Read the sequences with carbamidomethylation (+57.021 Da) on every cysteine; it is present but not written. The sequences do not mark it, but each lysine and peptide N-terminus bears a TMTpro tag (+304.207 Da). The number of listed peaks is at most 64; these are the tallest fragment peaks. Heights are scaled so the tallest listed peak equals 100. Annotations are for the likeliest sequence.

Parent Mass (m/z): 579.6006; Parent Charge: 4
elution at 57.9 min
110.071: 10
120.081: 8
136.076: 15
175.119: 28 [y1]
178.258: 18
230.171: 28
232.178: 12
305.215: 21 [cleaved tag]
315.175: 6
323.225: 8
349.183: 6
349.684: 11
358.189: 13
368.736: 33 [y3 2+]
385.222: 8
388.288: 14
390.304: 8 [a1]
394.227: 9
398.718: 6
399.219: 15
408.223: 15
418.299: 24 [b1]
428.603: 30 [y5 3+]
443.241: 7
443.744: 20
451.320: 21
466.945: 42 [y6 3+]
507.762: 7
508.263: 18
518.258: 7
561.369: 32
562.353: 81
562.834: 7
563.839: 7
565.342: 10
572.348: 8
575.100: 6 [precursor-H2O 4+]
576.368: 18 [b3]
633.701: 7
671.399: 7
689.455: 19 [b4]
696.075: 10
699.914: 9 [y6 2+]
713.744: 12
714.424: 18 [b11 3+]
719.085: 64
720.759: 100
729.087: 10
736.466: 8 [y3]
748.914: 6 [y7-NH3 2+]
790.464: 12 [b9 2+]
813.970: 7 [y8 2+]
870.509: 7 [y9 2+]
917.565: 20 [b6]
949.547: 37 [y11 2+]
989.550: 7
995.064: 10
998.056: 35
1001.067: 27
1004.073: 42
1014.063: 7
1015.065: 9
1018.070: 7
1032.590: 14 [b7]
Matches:
1) ISALLDDKDKER - 0.99
Mods: only the fixed ones
Monoisotopic mass: 2314.3678 Da
Precursor mass error: +2.4 ppm
Cleavages seen: 7 of 11
Organism: Mus musculus
Neutral mass: 2314.373 Da
Order taken from the database: S2-A3, L5-D6, K8-D9, K10-E11

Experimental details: The biological source of the sample is Mus musculus. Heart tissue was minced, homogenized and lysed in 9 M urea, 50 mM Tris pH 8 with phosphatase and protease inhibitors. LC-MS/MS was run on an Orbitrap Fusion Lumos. The protease here was trypsin. Acquired on Orbitrap Fusion Lumos with HCD.